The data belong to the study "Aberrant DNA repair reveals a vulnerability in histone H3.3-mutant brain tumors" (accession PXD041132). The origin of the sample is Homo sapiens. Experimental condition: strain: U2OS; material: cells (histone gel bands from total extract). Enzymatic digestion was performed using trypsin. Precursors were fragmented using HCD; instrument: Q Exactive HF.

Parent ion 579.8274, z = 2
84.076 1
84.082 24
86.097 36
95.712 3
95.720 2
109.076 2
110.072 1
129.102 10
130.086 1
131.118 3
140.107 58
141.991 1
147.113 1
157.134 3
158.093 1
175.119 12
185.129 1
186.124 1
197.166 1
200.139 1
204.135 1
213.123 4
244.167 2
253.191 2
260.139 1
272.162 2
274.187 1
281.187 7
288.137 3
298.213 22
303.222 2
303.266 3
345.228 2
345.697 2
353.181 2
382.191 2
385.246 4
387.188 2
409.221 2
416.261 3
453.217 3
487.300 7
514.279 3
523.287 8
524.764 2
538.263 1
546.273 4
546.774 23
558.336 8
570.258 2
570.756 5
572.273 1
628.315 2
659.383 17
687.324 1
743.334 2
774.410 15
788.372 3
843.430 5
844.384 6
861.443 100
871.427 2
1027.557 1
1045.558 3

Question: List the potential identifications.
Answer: LK[Propionyl]SDTAAAAVR (prob. 0.90)

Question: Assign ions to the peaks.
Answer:
861.443: y9
86.097: immonium L/I
298.213: b2
659.383: y7
774.410: y8
175.119: y1
558.336: y6
523.287: y10^2
281.187: b2-NH3
487.300: y5
843.430: y9-H2O
385.246: b3
1045.558: y10
416.261: y4
514.279: y10-H2O^2
244.167: K[Propionyl]S-CO internal
345.228: y3
272.162: K[Propionyl]S internal
387.188: K[Propionyl]SD internal
1027.557: y10-H2O
158.093: y1-NH3
274.187: y2

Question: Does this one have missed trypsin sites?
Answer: Missed cleavages: none.